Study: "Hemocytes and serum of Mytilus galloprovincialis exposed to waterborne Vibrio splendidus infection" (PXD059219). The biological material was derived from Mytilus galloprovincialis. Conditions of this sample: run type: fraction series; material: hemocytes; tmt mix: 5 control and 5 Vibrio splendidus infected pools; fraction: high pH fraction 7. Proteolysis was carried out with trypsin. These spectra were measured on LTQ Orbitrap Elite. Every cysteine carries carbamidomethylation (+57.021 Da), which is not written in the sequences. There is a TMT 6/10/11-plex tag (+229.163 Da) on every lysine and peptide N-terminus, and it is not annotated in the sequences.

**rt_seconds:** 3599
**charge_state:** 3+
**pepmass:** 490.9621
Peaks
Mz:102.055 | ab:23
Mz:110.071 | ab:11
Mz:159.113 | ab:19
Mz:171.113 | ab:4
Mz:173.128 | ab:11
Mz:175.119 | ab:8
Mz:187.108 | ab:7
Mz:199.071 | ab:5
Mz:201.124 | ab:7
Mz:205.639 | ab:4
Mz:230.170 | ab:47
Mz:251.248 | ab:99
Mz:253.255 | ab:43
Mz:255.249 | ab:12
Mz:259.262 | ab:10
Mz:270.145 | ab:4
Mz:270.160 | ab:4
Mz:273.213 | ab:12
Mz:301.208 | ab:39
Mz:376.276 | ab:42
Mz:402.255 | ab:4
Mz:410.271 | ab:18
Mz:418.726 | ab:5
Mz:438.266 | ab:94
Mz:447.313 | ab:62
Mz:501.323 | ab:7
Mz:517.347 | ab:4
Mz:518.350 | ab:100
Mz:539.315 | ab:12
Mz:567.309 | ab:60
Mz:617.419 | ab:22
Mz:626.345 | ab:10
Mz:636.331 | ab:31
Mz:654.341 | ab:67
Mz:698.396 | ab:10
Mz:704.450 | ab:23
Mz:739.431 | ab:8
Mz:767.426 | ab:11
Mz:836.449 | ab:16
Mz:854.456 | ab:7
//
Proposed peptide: AHESLSVAAK
Probability correct: 99%
Runners-up: -
PTMs: only the fixed ones
Monoisotopic mass: 1469.8608 Da
Precursor error: +2.5 ppm
Explained intensity: 79%
Backbone bonds with an ion: 9 of 9
From protein: Thiaminase-2/PQQC domain-containing protein (MGAL_10B065752, A0A8B6EB99)
Protein's organism: Mytilus galloprovincialis
Peak labels:
imm(E)	102.06
imm(H)	110.07
internal-SV-CO	159.11
internal-VA	171.11
internal-SL-CO	173.13
internal-SV	187.11
internal-SL	201.12
intact tag	230.17
a1+	273.21
b1+	301.21
y1+	376.28
a2+	410.27
b6-H2O++	418.73
b2+	438.27
y2+	447.31
y3-NH3+	501.32
y3+	518.35
a3+	539.32
b3+	567.31
y4+	617.42
a4+	626.35
b4-H2O+	636.33
b4+	654.34
y5+	704.45
a5+	739.43
b5+	767.43
b6-H2O+	836.45
b6+	854.46